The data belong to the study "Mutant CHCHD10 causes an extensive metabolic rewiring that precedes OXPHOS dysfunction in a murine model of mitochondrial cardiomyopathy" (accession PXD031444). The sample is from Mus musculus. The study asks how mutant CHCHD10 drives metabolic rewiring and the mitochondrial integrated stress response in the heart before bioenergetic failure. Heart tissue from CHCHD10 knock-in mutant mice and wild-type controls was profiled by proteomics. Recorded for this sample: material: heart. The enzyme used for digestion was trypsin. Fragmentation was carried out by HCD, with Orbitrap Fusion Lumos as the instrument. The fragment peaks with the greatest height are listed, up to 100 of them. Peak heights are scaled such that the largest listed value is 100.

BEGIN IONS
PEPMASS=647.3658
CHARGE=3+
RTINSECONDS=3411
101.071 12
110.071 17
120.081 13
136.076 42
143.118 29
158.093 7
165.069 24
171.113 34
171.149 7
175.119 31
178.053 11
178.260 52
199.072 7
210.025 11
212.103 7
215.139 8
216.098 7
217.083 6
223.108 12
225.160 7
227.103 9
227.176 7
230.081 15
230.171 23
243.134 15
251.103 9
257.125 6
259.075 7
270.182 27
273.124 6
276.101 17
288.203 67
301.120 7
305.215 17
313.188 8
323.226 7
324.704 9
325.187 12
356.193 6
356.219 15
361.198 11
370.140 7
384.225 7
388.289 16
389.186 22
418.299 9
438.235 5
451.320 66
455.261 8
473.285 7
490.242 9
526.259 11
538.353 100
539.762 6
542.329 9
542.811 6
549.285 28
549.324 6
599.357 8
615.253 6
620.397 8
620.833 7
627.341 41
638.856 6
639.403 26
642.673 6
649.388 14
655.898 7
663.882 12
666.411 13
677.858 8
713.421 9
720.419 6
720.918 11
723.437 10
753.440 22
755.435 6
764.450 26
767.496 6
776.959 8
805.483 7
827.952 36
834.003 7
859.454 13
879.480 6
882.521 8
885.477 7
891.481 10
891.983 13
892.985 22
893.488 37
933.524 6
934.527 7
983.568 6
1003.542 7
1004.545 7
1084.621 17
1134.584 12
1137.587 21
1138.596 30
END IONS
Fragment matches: y1 +K(+304.21) 451.320; y2 +S 538.353; y3 +Q 666.411; y6 +SYS 1003.542; b2 +AV 171.113; b3 +V 270.182; y3-NH3 649.388; y3-H2O^2 324.704; a2 143.118; int. NAA 257.125; int. VVN 313.188; int. VNAA 356.193; int. VVNA 384.225; Q immonium 101.071; Y immonium 136.076; tag ion 305.215; y6+i 1004.545
ID: AVVVNAAQLASYSQSK(+304.21), probability 90%
Formula: C79[13C]7H143N21[15N]2O27 | Theoretical neutral mass: 1939.0699 Da | Precursor mass error: +2.9 ppm | Explained intensity: 27% | Bonds covered: 6 of 15 | Order not shown by the fragments: A1-V2, V4-A10, S11-S13